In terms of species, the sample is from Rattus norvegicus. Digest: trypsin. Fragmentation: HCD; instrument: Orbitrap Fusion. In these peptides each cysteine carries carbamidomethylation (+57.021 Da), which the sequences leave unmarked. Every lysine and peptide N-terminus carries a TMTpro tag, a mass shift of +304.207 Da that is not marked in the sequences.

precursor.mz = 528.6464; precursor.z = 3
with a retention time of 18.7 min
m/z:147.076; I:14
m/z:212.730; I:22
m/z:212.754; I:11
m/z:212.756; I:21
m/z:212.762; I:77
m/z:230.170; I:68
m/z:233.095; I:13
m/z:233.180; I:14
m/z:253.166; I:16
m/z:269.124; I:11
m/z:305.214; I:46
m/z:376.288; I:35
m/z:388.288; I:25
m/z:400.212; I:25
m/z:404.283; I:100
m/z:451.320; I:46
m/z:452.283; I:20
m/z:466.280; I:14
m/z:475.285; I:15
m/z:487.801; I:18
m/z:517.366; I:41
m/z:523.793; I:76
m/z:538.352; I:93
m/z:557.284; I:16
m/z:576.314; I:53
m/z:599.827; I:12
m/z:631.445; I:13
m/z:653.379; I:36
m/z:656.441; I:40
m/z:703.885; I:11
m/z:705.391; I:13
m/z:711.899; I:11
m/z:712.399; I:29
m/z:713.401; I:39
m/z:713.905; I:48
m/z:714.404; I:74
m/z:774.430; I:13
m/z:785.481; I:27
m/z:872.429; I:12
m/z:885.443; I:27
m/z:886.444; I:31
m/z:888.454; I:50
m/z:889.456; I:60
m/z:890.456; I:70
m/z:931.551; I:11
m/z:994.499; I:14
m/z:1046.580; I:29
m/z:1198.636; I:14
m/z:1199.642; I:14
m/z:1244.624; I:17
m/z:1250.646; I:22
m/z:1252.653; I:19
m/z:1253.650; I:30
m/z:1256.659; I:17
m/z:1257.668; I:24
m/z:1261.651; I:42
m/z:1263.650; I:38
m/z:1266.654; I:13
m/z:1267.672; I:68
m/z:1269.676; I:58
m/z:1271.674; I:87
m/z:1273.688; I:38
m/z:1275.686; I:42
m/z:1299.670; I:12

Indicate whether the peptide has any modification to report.
No, there is none to report.

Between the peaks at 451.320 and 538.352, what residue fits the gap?
gap=87.032; residue=serine (S); residue mass=87.032

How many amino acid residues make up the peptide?
Length: 8 residues.

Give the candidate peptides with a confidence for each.
VLREEDSK
How sure: 95%
Not ruled out: none

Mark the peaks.
451.320,y1
538.352,y2
653.379,y3
404.283,b1
517.366,b2
931.551,b5
466.280,b5^2
1046.580,b6
523.793,b6^2
656.441,b3-NH3
785.481,b4-NH3
376.288,a1
305.214,cleaved tag